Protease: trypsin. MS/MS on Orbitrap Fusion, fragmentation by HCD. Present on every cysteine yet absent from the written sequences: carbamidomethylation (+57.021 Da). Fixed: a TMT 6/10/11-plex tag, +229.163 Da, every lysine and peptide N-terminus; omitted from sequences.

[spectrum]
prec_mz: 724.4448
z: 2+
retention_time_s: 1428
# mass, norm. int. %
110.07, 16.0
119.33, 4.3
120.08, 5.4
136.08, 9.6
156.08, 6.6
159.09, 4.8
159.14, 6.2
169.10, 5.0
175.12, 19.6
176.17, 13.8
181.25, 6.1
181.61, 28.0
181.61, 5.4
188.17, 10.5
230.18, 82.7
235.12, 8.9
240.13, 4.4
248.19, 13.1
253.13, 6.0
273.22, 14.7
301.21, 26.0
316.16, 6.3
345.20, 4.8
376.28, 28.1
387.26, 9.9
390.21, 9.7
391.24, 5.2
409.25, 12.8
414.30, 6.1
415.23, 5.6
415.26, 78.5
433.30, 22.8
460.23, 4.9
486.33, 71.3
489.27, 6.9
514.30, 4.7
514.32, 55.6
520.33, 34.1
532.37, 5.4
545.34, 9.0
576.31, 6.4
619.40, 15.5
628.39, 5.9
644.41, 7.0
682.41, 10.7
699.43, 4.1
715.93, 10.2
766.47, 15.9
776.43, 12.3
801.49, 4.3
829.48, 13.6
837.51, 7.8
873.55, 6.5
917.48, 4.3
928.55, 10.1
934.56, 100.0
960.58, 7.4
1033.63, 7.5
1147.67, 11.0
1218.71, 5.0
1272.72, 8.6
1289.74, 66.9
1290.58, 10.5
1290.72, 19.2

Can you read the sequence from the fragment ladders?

From precursor m/z 724.4448 and charge 2+, the neutral mass comes to 1446.875 Da.

y ladder, read from the C-terminal end, beginning with water plus a proton (19.018):
y1 376.28: +357.26 = K(+229.16)
y2 433.30: +57.02 = G
y3 520.33: +87.03 = S
y4 619.40: +99.07 = V
y5 766.47: +147.07 = F
y6 837.51: +71.04 = A
y7 934.56: +97.05 = P
y8 1033.63: +99.07 = V
y9 1147.67: +114.04 = N
From the last y ion to the intact peptide (MH+): 300.21 = A with the terminal +229.16

b ladder (N-terminus first), start = proton (1.007):
b1 301.21: +300.20 = A with the terminal +229.16
b2 415.26: +114.05 = N
b3 514.32: +99.06 = V
b5 682.41: +168.09 = a gap (could be A + P, in either order)
b6 829.48: +147.07 = F
b7 928.55: +99.07 = V
Remainder from the last b ion to MH+ minus water: 501.32 = unidentified residues

The peptide that matches is ANVPAFVSGK, with a calculated mass of 1446.860 Da.

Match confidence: near certain
Fragment matches:
y1	376.28
y2	433.30
y3	520.33
y4	619.40
y5	766.47
y6	837.51
y7	934.56
y8	1033.63
y9	1147.67
b1	301.21
b2	415.26
b3	514.32
b5	682.41
b6	829.48
b7	928.55
a1	273.22
a2	387.26
a3	486.33
a6	801.49
prec-NH3 2+	715.93
int(PA)	169.10
int(PAF)	316.16
int(VPAF)	415.23
imm. F	120.08